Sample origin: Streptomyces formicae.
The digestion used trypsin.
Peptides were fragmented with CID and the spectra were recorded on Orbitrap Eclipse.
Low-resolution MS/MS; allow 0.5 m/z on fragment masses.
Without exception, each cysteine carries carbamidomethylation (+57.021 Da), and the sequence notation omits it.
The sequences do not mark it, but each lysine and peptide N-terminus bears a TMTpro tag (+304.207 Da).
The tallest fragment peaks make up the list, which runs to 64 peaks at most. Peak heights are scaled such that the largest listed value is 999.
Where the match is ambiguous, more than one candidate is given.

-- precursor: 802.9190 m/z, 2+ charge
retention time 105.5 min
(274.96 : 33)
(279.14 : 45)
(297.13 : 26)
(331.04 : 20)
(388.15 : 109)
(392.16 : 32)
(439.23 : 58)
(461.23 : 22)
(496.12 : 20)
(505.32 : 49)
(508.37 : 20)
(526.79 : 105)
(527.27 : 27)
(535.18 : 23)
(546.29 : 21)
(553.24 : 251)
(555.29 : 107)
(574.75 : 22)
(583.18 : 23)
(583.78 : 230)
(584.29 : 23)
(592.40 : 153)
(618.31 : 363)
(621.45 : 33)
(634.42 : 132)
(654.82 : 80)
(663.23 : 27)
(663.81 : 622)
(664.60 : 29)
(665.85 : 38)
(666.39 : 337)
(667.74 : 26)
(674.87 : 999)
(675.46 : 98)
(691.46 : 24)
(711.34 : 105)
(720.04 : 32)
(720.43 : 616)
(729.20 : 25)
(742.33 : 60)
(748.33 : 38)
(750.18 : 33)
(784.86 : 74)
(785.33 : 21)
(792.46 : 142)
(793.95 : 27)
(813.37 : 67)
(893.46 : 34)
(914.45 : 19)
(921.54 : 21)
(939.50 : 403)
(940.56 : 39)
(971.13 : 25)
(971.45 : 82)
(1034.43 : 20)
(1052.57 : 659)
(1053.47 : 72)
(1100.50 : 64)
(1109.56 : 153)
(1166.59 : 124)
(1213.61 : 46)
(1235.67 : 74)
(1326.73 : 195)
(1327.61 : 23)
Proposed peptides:
* SLEGTFLGGCLF	0.50
* SLEGTFLGGCIF	0.50
Leucine and isoleucine cannot be told apart here.
Explained peaks (first sequence): 279.14 -> y2 | 392.16 -> b1 | 439.23 -> y3 | 496.12 -> y4 | 505.32 -> b2 | 535.18 -> y5-H2O | 553.24 -> y5 | 634.42 -> b3 | 666.39 -> y6 | 691.46 -> b4 | 792.46 -> b5 | 793.95 -> prec-H2O 2+ | 813.37 -> y7 | 914.45 -> y8 | 921.54 -> b6-H2O | 939.50 -> b6 | 940.56 -> b6 iso1 | 971.45 -> y9 | 1052.57 -> b7 | 1053.47 -> b7 iso1 | 1100.50 -> y10 | 1109.56 -> b8 | 1166.59 -> b9 | 1213.61 -> y11 | 1326.73 -> b10 | 1327.61 -> b10 iso1